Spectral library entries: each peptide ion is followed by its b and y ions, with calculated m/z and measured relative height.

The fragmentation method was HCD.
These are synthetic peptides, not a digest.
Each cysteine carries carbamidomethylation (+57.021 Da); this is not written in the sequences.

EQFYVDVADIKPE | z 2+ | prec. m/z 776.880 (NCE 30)
```text
m_z=245.113, ab=1.00, annotation=y2
m_z=258.108, ab=0.73, annotation=b2
m_z=373.208, ab=0.69, annotation=y3
m_z=886.452, ab=0.53, annotation=y8
m_z=985.520, ab=0.34, annotation=y9
m_z=405.177, ab=0.29, annotation=b3
m_z=672.356, ab=0.29, annotation=y6
m_z=1295.652, ab=0.25, annotation=y11
m_z=1148.583, ab=0.24, annotation=y10
m_z=486.292, ab=0.21, annotation=y4
m_z=771.425, ab=0.15, annotation=y7
m_z=601.319, ab=0.14, annotation=y5
m_z=568.240, ab=0.10, annotation=b4
m_z=782.336, ab=0.08, annotation=b6
m_z=667.309, ab=0.06, annotation=b5
```

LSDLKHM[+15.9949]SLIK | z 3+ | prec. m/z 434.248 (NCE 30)
```text
m_z=594.326, ab=1.00, annotation=y10++
m_z=201.123, ab=0.48, annotation=b2
m_z=744.407, ab=0.47, annotation=y6
m_z=147.113, ab=0.45, annotation=y1
m_z=493.297, ab=0.40, annotation=y8++
m_z=550.810, ab=0.32, annotation=y9++
m_z=436.755, ab=0.19, annotation=y7++
m_z=260.197, ab=0.17, annotation=y2
m_z=607.348, ab=0.13, annotation=y5
m_z=460.313, ab=0.11, annotation=y4
m_z=464.731, ab=0.11, annotation=b8++
m_z=316.150, ab=0.10, annotation=b3
m_z=372.707, ab=0.10, annotation=y6++
m_z=872.502, ab=0.09, annotation=y7
m_z=928.456, ab=0.09, annotation=b8
m_z=1041.540, ab=0.07, annotation=b9
m_z=521.273, ab=0.06, annotation=b9++
m_z=421.215, ab=0.05, annotation=b7++
m_z=841.424, ab=0.04, annotation=b7
m_z=187.144, ab=0.03, annotation=y3++
m_z=373.281, ab=0.02, annotation=y3
```

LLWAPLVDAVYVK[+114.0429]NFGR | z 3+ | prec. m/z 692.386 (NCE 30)
```text
m_z=796.433, ab=1.00, annotation=y13++
m_z=997.521, ab=0.43, annotation=y7
m_z=735.390, ab=0.25, annotation=y5
m_z=227.175, ab=0.24, annotation=b2
m_z=831.952, ab=0.24, annotation=y14++
m_z=1282.654, ab=0.22, annotation=y10
m_z=834.458, ab=0.18, annotation=y6
m_z=413.255, ab=0.14, annotation=b3
m_z=484.292, ab=0.14, annotation=b4
m_z=924.991, ab=0.14, annotation=y15++
m_z=493.252, ab=0.13, annotation=y4
m_z=1096.590, ab=0.13, annotation=y8
m_z=1167.627, ab=0.10, annotation=y9
m_z=499.264, ab=0.09, annotation=y7++
m_z=1381.722, ab=0.09, annotation=y11
m_z=691.365, ab=0.07, annotation=y11++
m_z=232.140, ab=0.06, annotation=y2
m_z=175.119, ab=0.04, annotation=y1
m_z=379.209, ab=0.04, annotation=y3
m_z=417.733, ab=0.03, annotation=y6++
m_z=1591.859, ab=0.03, annotation=y13
m_z=1494.806, ab=0.02, annotation=y12
```

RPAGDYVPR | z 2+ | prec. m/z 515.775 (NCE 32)
```text
m_z=534.303, ab=1.00, annotation=y4
m_z=497.247, ab=0.85, annotation=b5
m_z=874.442, ab=0.62, annotation=y8
m_z=759.378, ab=0.41, annotation=b7
m_z=175.119, ab=0.21, annotation=y1
m_z=272.172, ab=0.20, annotation=y2
m_z=437.725, ab=0.19, annotation=y8++
m_z=660.310, ab=0.19, annotation=b6
m_z=777.389, ab=0.12, annotation=y7
m_z=706.352, ab=0.07, annotation=y6
m_z=856.431, ab=0.07, annotation=b8
m_z=254.161, ab=0.05, annotation=b2
m_z=371.240, ab=0.03, annotation=y3
m_z=382.220, ab=0.02, annotation=b4
m_z=649.330, ab=0.02, annotation=y5
```

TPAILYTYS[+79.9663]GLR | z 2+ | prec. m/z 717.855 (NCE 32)
```text
m_z=270.145, ab=1.00, annotation=b3
m_z=383.229, ab=0.39, annotation=b4
m_z=199.108, ab=0.36, annotation=b2
m_z=1052.481, ab=0.28, annotation=y8
m_z=939.397, ab=0.24, annotation=y7
m_z=175.119, ab=0.21, annotation=y1
m_z=345.224, ab=0.18, annotation=y3
m_z=496.313, ab=0.11, annotation=b5
m_z=776.334, ab=0.09, annotation=y6
m_z=1236.602, ab=0.08, annotation=y10
m_z=1165.565, ab=0.07, annotation=y9
m_z=667.331, ab=0.04, annotation=y11++
```

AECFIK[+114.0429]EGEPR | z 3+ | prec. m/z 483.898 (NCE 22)
```text
m_z=625.303, ab=1.00, annotation=y9++
m_z=415.212, ab=0.69, annotation=y6++
m_z=587.278, ab=0.54, annotation=y5
m_z=458.236, ab=0.53, annotation=y4
m_z=201.087, ab=0.33, annotation=b2
m_z=272.172, ab=0.33, annotation=y2
m_z=545.288, ab=0.23, annotation=y8++
m_z=621.270, ab=0.20, annotation=b5
m_z=361.118, ab=0.18, annotation=b3
m_z=471.754, ab=0.18, annotation=y7++
m_z=508.186, ab=0.18, annotation=b4
m_z=689.825, ab=0.09, annotation=y10++
m_z=829.416, ab=0.09, annotation=y6
m_z=432.208, ab=0.08, annotation=b6++
m_z=401.214, ab=0.06, annotation=y3
m_z=496.729, ab=0.05, annotation=b7++
m_z=863.408, ab=0.03, annotation=b6
m_z=942.500, ab=0.03, annotation=y7
m_z=589.761, ab=0.02, annotation=b9++
m_z=638.287, ab=0.02, annotation=b10++
m_z=175.119, ab=0.01, annotation=y1
m_z=294.143, ab=0.01, annotation=y5++
```

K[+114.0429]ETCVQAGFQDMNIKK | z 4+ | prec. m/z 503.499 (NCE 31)
```text
m_z=633.266, ab=1.00, annotation=b4
m_z=576.298, ab=0.85, annotation=y10++
m_z=540.779, ab=0.60, annotation=y9++
m_z=748.402, ab=0.55, annotation=y6
m_z=732.334, ab=0.47, annotation=b5
m_z=147.113, ab=0.40, annotation=y1
m_z=876.461, ab=0.36, annotation=y7
m_z=275.208, ab=0.34, annotation=y2
m_z=372.188, ab=0.31, annotation=b2
m_z=512.268, ab=0.31, annotation=y8++
m_z=473.235, ab=0.22, annotation=b3
m_z=633.375, ab=0.22, annotation=y5
m_z=640.327, ab=0.21, annotation=y11++
m_z=438.734, ab=0.17, annotation=y7++
m_z=502.335, ab=0.16, annotation=y4
m_z=1080.551, ab=0.15, annotation=y9
m_z=317.137, ab=0.08, annotation=b4++
m_z=388.292, ab=0.08, annotation=y3
m_z=366.671, ab=0.07, annotation=b5++
m_z=689.861, ab=0.07, annotation=y12++
m_z=1023.529, ab=0.07, annotation=y8
m_z=1151.588, ab=0.06, annotation=y10
m_z=237.121, ab=0.04, annotation=b3++
m_z=317.191, ab=0.04, annotation=y5++
m_z=341.848, ab=0.04, annotation=y8+++
m_z=622.294, ab=0.04, annotation=b15+++
```

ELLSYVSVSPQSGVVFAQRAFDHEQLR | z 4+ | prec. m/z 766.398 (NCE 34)
```text
m_z=1043.035, ab=1.00, annotation=y18++
m_z=930.479, ab=0.99, annotation=y16++
m_z=682.363, ab=0.94, annotation=y5
m_z=1086.551, ab=0.63, annotation=y19++
m_z=243.134, ab=0.53, annotation=b2
m_z=695.692, ab=0.52, annotation=y18+++
m_z=886.963, ab=0.43, annotation=y15++
m_z=808.918, ab=0.37, annotation=y13++
m_z=994.508, ab=0.36, annotation=y17++
m_z=1179.601, ab=0.34, annotation=y21++
m_z=759.384, ab=0.25, annotation=y12++
m_z=175.119, ab=0.20, annotation=y1
m_z=685.850, ab=0.13, annotation=y11++
m_z=724.703, ab=0.13, annotation=y19+++
m_z=416.262, ab=0.12, annotation=y3
m_z=858.452, ab=0.12, annotation=y14++
m_z=1136.085, ab=0.11, annotation=y20++
m_z=356.218, ab=0.08, annotation=b3
m_z=1015.496, ab=0.07, annotation=y8
m_z=443.250, ab=0.05, annotation=b4
m_z=606.313, ab=0.05, annotation=b5
m_z=650.331, ab=0.05, annotation=y10++
m_z=1171.597, ab=0.05, annotation=y9
m_z=1229.135, ab=0.05, annotation=y22++
m_z=539.615, ab=0.04, annotation=y13+++
m_z=792.414, ab=0.04, annotation=b7
m_z=797.390, ab=0.04, annotation=y6
m_z=944.458, ab=0.04, annotation=y7
m_z=545.304, ab=0.02, annotation=y4
m_z=586.302, ab=0.02, annotation=y9++
m_z=663.341, ab=0.02, annotation=y17+++
m_z=705.382, ab=0.02, annotation=b6
```

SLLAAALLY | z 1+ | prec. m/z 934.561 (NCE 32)
```text
m_z=527.319, ab=1.00, annotation=b6
m_z=456.282, ab=0.46, annotation=b5
m_z=314.207, ab=0.32, annotation=b3
m_z=640.403, ab=0.32, annotation=b7
m_z=385.245, ab=0.28, annotation=b4
m_z=201.123, ab=0.15, annotation=b2
m_z=295.165, ab=0.10, annotation=y2
m_z=753.487, ab=0.03, annotation=b8
```

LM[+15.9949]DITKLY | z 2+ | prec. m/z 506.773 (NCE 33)
```text
m_z=182.081, ab=1.00, annotation=y1
m_z=376.154, ab=0.55, annotation=b3
m_z=752.419, ab=0.49, annotation=y6
m_z=524.308, ab=0.36, annotation=y4
m_z=423.260, ab=0.33, annotation=y3
m_z=718.380, ab=0.27, annotation=b6
m_z=899.454, ab=0.27, annotation=y7
m_z=637.392, ab=0.25, annotation=y5
m_z=261.127, ab=0.24, annotation=b2
m_z=489.238, ab=0.22, annotation=b4
m_z=831.464, ab=0.20, annotation=b7
m_z=450.231, ab=0.17, annotation=y7++
m_z=295.165, ab=0.16, annotation=y2
m_z=416.236, ab=0.15, annotation=b7++
```

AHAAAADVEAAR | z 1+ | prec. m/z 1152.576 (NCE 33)
```text
m_z=545.304, ab=1.00, annotation=y5
m_z=608.279, ab=0.36, annotation=b7
m_z=280.140, ab=0.29, annotation=b3
m_z=317.193, ab=0.28, annotation=y3
m_z=836.390, ab=0.24, annotation=b9
m_z=422.215, ab=0.22, annotation=b5
m_z=707.347, ab=0.22, annotation=b8
m_z=351.178, ab=0.21, annotation=b4
m_z=209.103, ab=0.18, annotation=b2
m_z=175.119, ab=0.17, annotation=y1
m_z=978.464, ab=0.15, annotation=b11
m_z=493.252, ab=0.14, annotation=b6
m_z=907.427, ab=0.11, annotation=b10
m_z=660.331, ab=0.09, annotation=y6
```

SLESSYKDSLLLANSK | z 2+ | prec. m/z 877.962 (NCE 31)
```text
m_z=419.225, ab=1.00, annotation=y4
m_z=348.188, ab=0.82, annotation=y3
m_z=201.123, ab=0.73, annotation=b2
m_z=234.145, ab=0.73, annotation=y2
m_z=960.536, ab=0.73, annotation=y9
m_z=713.383, ab=0.66, annotation=y13++
m_z=1088.631, ab=0.58, annotation=y10
m_z=532.309, ab=0.51, annotation=y5
m_z=777.904, ab=0.50, annotation=y14++
m_z=330.166, ab=0.48, annotation=b3
m_z=1223.615, ab=0.43, annotation=b11
m_z=1251.694, ab=0.39, annotation=y11
m_z=645.393, ab=0.38, annotation=y6
m_z=1110.531, ab=0.37, annotation=b10
m_z=910.415, ab=0.32, annotation=b8
m_z=147.113, ab=0.29, annotation=y1
m_z=1338.726, ab=0.26, annotation=y12
m_z=1425.758, ab=0.25, annotation=y13
m_z=417.198, ab=0.10, annotation=b4
m_z=795.388, ab=0.10, annotation=b7
m_z=845.509, ab=0.10, annotation=y8
m_z=997.447, ab=0.10, annotation=b9
m_z=669.867, ab=0.09, annotation=y12++
m_z=667.293, ab=0.08, annotation=b6
```

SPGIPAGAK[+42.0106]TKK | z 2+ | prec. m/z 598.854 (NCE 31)
```text
m_z=842.509, ab=1.00, annotation=y8
m_z=242.114, ab=0.35, annotation=b3
m_z=355.198, ab=0.20, annotation=b4
m_z=421.758, ab=0.13, annotation=y8++
m_z=185.092, ab=0.04, annotation=b2
m_z=1012.615, ab=0.04, annotation=y10
m_z=555.338, ab=0.03, annotation=y11++
m_z=674.420, ab=0.03, annotation=y6
m_z=745.457, ab=0.03, annotation=y7
m_z=147.113, ab=0.01, annotation=y1
m_z=478.300, ab=0.01, annotation=y9++
m_z=506.811, ab=0.01, annotation=y10++
```

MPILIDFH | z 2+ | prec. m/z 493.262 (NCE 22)
```text
m_z=427.742, ab=1.00, annotation=y7++
m_z=854.477, ab=0.61, annotation=y7
m_z=644.340, ab=0.47, annotation=y5
m_z=757.424, ab=0.37, annotation=y6
m_z=531.256, ab=0.24, annotation=y4
m_z=229.101, ab=0.21, annotation=b2
m_z=379.216, ab=0.21, annotation=y6++
m_z=303.145, ab=0.19, annotation=y2
m_z=342.185, ab=0.19, annotation=b3
m_z=683.380, ab=0.18, annotation=b6
```